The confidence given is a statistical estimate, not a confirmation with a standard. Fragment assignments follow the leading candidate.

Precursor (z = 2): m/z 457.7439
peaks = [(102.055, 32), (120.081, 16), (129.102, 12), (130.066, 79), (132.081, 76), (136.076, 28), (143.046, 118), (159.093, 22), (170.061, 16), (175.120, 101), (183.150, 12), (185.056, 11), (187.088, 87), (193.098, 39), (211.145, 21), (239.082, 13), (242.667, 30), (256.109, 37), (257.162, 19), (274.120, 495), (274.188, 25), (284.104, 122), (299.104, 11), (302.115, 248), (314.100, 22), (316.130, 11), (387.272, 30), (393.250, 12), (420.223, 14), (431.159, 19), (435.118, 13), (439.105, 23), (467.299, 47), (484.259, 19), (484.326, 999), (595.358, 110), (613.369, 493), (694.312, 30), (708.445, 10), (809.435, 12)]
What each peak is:
175.120 → y1 +R
274.188 → y2 +V
387.272 → y3 +L
484.326 → y4 +P
242.667 → y4^2
613.369 → y5 +E
302.115 → b2 +DW
431.159 → b3 +E
257.162 → y2-NH3
467.299 → y4-NH3
595.358 → y5-H2O
284.104 → b2-H2O
274.120 → a2
183.150 → internal PL-CO
211.145 → internal PL
316.130 → internal WE
102.055 → Imm-E
159.093 → Imm-W
Best hit: DWEPLVR
Confidence: 0.99
Modifications: none; Mass error: +8.2 ppm; Matched intensity: 80%; Protein: Amino acid ABC transporter, periplasmic amino acid-binding protein (DVU_0675, Q72EA3); Residues: 267-273

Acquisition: Organisms in this study: Nitratidesulfovibrio vulgaris str. Hildenborough and Methanococcus maripaludis S2. Digestion protease: trypsin. These are HCD spectra acquired on Orbitrap Exploris 480.